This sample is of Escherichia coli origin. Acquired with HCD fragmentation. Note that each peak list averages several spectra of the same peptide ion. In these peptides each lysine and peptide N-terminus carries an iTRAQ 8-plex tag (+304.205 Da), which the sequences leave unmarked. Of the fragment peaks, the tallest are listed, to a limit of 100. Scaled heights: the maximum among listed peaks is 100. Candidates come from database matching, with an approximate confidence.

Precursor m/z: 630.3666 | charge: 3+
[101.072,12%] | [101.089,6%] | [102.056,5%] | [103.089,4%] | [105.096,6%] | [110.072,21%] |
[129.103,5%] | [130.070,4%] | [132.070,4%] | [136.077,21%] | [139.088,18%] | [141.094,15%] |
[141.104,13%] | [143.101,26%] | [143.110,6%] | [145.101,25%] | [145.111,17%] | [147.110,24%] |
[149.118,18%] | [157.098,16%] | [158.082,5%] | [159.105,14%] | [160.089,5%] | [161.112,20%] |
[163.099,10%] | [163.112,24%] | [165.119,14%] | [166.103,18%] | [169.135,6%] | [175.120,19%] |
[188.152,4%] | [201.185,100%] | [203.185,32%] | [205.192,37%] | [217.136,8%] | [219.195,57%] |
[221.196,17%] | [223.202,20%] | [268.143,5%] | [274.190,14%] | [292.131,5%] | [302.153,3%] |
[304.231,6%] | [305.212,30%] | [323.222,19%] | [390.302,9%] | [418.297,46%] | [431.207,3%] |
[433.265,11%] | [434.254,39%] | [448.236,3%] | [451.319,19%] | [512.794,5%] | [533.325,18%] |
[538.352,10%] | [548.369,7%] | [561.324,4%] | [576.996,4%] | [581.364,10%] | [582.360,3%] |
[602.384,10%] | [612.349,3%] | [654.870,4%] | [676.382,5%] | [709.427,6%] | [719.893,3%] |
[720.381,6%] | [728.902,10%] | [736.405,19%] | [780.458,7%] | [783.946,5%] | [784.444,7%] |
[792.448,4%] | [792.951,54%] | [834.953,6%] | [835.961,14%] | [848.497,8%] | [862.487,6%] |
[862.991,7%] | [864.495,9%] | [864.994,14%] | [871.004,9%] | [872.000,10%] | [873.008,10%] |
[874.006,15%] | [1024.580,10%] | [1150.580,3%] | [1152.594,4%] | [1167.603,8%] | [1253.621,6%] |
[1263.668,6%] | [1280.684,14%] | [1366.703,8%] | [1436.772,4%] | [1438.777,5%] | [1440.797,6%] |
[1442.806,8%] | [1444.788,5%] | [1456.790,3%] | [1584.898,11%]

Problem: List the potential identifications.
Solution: IYQRPFGGQSK - 0.99

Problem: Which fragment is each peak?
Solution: [(451.32, "y(1)"), (538.35, "y(2)"), (780.46, "y(5)"), (1024.58, "y(7)"), (512.79, "y(7)(2+)"), (654.87, "y(9)(2+)"), (736.41, "y(10)(2+)"), (418.30, "b(1)"), (581.36, "b(2)"), (709.43, "b(3)"), (433.27, "b(4)(2+)"), (612.35, "b(8)(2+)"), (676.38, "b(9)(2+)"), (1438.78, "b(10)"), (719.89, "b(10)(2+)"), (848.50, "b(4)-NH3"), (390.30, "a(1)"), (101.07, "Imm-Q"), (136.08, "Imm-Y"), (305.21, "tag ion"), (582.36, "b(2) isotope")]

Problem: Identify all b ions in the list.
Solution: b1, b2, b3, b4, b8, b9 and b10.

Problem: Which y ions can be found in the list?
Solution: y1, y2, y5, y7, y9 and y10.